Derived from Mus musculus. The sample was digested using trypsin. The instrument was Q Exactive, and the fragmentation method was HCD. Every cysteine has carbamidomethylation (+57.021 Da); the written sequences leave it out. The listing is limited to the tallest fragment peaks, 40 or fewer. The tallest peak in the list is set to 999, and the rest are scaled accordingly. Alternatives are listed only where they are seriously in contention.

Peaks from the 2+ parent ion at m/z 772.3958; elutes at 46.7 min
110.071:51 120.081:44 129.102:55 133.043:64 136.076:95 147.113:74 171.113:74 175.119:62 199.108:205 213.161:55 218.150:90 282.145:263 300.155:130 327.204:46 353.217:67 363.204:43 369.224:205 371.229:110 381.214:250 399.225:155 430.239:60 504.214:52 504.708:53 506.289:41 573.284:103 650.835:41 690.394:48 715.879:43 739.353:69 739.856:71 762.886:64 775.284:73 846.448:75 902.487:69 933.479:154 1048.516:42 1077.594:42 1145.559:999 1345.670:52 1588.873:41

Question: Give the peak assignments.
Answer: y1 +R 175.119, y4 +GPT 430.239, y8 846.448, y9 +S 933.479, y10 +D 1048.516, y11 +P 1145.559, y11^2+ 573.284, y13 +TV 1345.670, b2 +TP 199.108, b3 +T 300.155, b4 +V 399.225, b3-H2O 282.145, b4-H2O 381.214, a2 171.113, a4 371.229, immonium Y 136.076

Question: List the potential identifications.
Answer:
* TPTVPDSPGYVGPTR (firm, 99%)

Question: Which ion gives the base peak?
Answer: The peak at m/z 1145.559 is assigned to y11, which represents the last 11 residues (PDSPGYVGPTR), charge 1+.